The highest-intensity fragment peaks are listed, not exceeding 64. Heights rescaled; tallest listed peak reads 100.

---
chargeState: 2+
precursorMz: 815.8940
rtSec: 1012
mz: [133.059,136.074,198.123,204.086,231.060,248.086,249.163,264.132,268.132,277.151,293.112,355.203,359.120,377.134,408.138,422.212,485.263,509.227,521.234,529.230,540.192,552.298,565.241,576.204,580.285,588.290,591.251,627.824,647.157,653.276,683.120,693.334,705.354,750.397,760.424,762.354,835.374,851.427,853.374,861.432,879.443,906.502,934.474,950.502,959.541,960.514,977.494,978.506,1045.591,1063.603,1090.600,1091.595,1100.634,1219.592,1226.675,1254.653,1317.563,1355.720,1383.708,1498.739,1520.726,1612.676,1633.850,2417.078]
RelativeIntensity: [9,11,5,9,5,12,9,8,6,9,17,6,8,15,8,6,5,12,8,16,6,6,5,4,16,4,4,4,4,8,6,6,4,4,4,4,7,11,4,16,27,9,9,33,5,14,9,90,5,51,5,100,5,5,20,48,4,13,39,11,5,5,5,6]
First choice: [Gln->pyro-Glu]-QRPGSAPTTVIYEDN
Chance of being right: 99%
Molecular formula: C70H107N19O26 | Precursor mass error: +6.1 ppm | Matched intensity: 67% | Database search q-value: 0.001 | Protein's organism: Homo sapiens | Observed mass: 1629.773 Da
Fragment annotation: 133.059 y1+; 136.074 imm. Y; 231.060 y2-NH3+; 248.086 y2+; 249.163 int(IY-CO); 268.132 b2+; 277.151 int(IY); 293.112 int(YE); 359.120 y3-H2O+; 377.134 y3+; 408.138 int(YED); 422.212 b4+; 509.227 b5+; 540.192 y4+; 580.285 b6+; 627.824 b12++; 653.276 y5+; 835.374 y7-H2O+; 851.427 a9+; 853.374 y7+; 861.432 b9-H2O+; 879.443 b9+; 950.502 a10+; 960.514 b10-H2O+; 978.506 b10+; 1091.595 b11+; 1254.653 b12+; 1383.708 b13+; 1498.739 b14+

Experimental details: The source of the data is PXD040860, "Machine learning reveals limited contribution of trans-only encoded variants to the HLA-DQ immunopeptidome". The material is from Homo sapiens. HLA-DQ-bound peptides were purified with an HLA-DQ-specific antibody from 16 HLA-homozygous B lymphoblastoid cell lines covering 14 frequent HLA-DQ molecules. The data were used to train and evaluate a peptide presentation predictor and to test whether trans-only HLA-DQ alpha/beta variants contribute to the HLA-DQ immunopeptidome. Each cell line's eluate was fractionated by reversed-phase HPLC, and each fraction was run separately. Conditions of this sample: run type: fraction series; strain: IHW09093; material: HLA-homozygous B lymphoblastoid cells; medium: RPMI with 15% fetal bovine serum and sodium pyruvate; extract: HLA-DQ-bound peptides (SPVL3 antibody affinity eluate); fraction: RP-HPLC fraction 19. The peptides under study were measured in the absence of a protease digestion step. The spectra were recorded on TripleTOF 5600.